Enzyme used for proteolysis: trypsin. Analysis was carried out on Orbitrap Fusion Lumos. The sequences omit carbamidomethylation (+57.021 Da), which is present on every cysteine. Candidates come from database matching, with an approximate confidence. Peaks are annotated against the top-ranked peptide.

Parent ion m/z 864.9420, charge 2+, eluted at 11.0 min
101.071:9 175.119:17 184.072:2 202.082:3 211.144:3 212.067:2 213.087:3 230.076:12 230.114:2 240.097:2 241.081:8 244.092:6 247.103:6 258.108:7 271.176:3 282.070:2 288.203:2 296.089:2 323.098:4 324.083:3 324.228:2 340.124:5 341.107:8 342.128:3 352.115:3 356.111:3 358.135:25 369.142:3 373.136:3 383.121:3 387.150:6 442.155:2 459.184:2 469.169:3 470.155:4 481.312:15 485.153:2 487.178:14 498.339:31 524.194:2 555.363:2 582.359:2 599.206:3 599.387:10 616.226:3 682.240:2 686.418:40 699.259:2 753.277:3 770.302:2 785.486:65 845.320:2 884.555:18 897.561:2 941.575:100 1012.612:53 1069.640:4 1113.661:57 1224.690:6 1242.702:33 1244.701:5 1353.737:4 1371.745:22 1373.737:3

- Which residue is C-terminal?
  Arginine [R].

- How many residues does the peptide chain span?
  Residues: 16.

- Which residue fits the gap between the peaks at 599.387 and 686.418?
  Spacing 87.031 -> serine (S), residue mass 87.032.

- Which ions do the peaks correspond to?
  - y1, 175.119
- y2, 288.203
- y4, 498.339
- y5, 599.387
- y6, 686.418
- y7, 785.486
- y8, 884.555
- y9, 941.575
- y10, 1012.612
- y11, 1113.661
- y12, 1242.702
- y13, 1371.745
- b2, 230.076
- b3, 358.135
- b4, 487.178
- b5, 616.226
- b8, 845.320
- y2-NH3, 271.176
- y4-NH3, 481.312
- y5-NH3, 582.359
- y12-H2O, 1224.690
- y13-H2O, 1353.737
- b2-H2O, 212.067
- b3-H2O, 340.124
- b3-NH3, 341.107
- b4-H2O, 469.169
- b4-NH3, 470.155
- b6-H2O, 699.259
- a2, 202.082
- a4, 459.184
- int(PL), 211.144
- int(TAG), 230.114
- int(QE-H2O), 240.097
- int(DQ), 244.092
- int(QE), 258.108
- int(PLI), 324.228
- int(QEE-H2O), 369.142
- int(DQE), 373.136
- int(QEE), 387.150
- immonium Q, 101.071

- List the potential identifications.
  NDQEETAGVVSTPLIR [99%]